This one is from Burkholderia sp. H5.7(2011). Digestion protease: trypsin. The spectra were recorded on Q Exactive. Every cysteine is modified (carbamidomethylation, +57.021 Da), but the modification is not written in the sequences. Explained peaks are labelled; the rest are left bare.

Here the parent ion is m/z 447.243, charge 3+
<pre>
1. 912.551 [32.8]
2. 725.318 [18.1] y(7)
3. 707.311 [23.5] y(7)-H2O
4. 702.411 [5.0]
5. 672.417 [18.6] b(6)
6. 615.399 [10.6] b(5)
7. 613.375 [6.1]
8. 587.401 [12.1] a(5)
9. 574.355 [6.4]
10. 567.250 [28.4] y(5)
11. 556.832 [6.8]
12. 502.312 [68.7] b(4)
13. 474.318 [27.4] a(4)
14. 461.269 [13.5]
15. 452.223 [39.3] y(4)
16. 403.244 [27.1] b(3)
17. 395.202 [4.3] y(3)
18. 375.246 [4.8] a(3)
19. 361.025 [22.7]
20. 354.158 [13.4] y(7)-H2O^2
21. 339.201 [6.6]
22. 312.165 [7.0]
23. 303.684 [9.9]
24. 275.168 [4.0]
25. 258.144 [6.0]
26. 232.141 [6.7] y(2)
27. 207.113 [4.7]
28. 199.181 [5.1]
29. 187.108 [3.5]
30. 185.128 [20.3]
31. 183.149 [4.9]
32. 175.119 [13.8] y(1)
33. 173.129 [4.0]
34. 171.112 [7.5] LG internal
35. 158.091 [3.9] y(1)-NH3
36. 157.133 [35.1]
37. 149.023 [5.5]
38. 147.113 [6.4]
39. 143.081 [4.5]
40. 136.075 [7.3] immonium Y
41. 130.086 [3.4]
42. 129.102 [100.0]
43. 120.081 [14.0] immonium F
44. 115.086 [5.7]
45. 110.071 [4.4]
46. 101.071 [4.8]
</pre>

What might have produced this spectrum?
RFVVLGTDGYGR
Posterior probability: 99%

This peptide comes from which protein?
Pyruvate dehydrogenase E1 component (aceE, A0ABD4EAK7, Burkholderia ubonensis), residues 831 to 842; the same sequence is also encoded elsewhere (other genes: 1).

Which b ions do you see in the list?
b3, b4, b5 and b6.

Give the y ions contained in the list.
y1, y2, y3, y4, y5 and y7.